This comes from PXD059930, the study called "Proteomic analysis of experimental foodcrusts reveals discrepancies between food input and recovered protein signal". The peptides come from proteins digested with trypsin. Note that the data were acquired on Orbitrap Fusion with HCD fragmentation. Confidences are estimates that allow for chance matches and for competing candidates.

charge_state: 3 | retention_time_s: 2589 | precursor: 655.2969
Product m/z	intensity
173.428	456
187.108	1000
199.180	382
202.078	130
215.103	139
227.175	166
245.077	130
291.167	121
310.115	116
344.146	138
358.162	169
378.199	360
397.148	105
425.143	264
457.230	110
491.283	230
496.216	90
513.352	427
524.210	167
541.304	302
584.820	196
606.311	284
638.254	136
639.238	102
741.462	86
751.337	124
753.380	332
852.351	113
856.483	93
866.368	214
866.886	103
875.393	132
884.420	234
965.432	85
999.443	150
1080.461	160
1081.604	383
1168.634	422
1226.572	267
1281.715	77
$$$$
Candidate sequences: {"N[Deamidated]VDGDHVNLDMFDISGSK": "fairly high"}
Modifications: deamidation on N1
Formula: C82H126N22O32S
Mass error: +3.0 ppm
Explained intensity: 48%
Bond coverage: 11 of 17
Taxon: Salmo salar
Residues whose order the peaks leave open: N1-V2, D3-H6, G16-K18
Interpreted peaks: [(291.167, "y3"), (378.199, "y4"), (491.283, "y5"), (606.311, "y6"), (753.380, "y7"), (884.420, "y8"), (999.443, "y9"), (1226.572, "y11"), (875.393, "y16++"), (215.103, "b2"), (639.238, "b6"), (852.351, "b8"), (965.432, "b9"), (1080.461, "b10"), (866.886, "y16-NH3++"), (187.108, "a2"), (310.115, "internal-GDH"), (425.143, "internal-DGDH")]